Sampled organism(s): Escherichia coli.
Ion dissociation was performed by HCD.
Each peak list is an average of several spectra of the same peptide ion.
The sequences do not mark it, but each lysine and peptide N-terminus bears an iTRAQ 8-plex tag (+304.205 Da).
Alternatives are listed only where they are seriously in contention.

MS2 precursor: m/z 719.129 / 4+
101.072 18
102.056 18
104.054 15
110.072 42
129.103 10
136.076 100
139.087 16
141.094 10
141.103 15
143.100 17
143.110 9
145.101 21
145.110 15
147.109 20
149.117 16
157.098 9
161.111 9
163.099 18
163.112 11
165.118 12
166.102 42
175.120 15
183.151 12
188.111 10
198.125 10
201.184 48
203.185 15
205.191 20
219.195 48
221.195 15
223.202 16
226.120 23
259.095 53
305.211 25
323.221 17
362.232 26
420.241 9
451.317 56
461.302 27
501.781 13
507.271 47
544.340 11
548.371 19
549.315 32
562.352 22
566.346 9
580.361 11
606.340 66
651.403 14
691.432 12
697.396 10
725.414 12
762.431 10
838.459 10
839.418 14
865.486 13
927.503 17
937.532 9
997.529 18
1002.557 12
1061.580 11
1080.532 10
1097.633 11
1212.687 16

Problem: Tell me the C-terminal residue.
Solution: It is lysine (K).

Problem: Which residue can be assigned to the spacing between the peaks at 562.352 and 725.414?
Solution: The difference is 163.062, which corresponds to tyrosine (Y), residue mass 163.063.

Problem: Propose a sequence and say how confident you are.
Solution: GVTYTGNYEFPQPLHDALDK
Confidence: almost certain, 99%

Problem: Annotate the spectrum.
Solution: 451.317 y1, 566.346 y2, 865.486 y5, 1002.557 y6, 501.781 y6++, 1212.687 y8, 362.232 b1, 461.302 b2, 562.352 b3, 725.414 b4, 997.529 b7, 549.315 y2-NH3, 1097.633 y7-H2O, 544.340 b3-H2O, 101.072 immonium Q, 102.056 immonium E, 110.072 immonium H, 136.076 immonium Y, 305.211 tag ion

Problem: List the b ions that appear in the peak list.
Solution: b1, b2, b3, b4 and b7.